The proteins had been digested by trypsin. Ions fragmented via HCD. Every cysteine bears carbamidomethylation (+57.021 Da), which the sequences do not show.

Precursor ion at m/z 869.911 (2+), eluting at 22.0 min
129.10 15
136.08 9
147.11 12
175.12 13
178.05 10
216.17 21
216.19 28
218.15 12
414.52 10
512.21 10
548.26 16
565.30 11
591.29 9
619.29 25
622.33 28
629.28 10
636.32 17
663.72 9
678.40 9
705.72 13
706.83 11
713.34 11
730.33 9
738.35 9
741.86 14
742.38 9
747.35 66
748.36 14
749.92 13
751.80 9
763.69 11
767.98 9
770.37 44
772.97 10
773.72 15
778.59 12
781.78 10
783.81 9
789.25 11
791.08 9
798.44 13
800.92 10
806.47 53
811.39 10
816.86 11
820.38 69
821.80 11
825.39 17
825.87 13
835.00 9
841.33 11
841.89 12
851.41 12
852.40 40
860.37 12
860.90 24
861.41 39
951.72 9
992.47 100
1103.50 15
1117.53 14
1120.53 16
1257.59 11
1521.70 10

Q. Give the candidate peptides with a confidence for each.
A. AQGPQHQPGSEGPSYAK [confident]

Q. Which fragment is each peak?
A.
ion	m/z
y1-H2O	129.10
imm. Y	136.08
y1	147.11
y2	218.15
y5	565.30
b6	619.29
y6	622.33
b7-NH3	730.33
y14++	741.86
b7	747.35
y15++	770.37
y8-H2O	820.38
y16-H2O++	825.39
y16-NH3++	825.87
prec-H2O++	860.90
prec-NH3++	861.41
y10	992.47
y11-NH3	1103.50
y11	1120.53
y12	1257.59
y15-H2O	1521.70

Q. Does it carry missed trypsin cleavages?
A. No missed sites.

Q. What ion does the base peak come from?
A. It is y10 at m/z 992.47: the last 10 residues (PGSEGPSYAK), charge 1+.

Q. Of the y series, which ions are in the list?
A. y1, y2, y5, y6, y10, y11, y12, y14 and y15.